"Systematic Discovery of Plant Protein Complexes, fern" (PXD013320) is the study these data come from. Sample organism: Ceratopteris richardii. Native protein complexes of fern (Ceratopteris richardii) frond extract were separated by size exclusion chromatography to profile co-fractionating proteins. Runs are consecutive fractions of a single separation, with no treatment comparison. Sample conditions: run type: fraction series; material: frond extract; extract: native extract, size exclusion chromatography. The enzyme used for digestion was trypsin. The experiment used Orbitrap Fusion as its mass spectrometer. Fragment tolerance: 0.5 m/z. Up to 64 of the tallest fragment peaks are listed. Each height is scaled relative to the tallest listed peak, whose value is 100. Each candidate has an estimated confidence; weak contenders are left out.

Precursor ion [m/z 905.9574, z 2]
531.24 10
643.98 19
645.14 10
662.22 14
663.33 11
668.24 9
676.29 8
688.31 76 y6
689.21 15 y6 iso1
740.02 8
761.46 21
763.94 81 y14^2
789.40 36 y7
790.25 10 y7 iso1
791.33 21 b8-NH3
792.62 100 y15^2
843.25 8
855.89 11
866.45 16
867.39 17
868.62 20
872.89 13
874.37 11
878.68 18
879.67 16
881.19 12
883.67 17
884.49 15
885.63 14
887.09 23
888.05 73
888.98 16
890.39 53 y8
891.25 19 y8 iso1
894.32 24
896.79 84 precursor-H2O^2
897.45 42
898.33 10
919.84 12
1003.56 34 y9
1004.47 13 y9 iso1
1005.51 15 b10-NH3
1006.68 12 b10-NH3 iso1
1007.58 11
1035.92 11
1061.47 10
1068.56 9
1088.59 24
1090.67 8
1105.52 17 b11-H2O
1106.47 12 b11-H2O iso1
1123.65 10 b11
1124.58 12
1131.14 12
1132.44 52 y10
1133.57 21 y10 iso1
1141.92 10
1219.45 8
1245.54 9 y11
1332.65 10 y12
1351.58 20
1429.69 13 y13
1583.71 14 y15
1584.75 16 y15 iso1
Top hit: QVGPPSLEITTPEEGEK
Probability: 99%
Runners-up: nothing close
Mods: none; Chemical formula: C78H127N19O30; Precursor mass error: +0.3 ppm; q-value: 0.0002; Source protein: Protein disulfide-isomerase (KP509_01G011100, A0A8T2VI33); Taxon: Ceratopteris richardii; Residues the ladder does not order: Q1-V2, P12-K17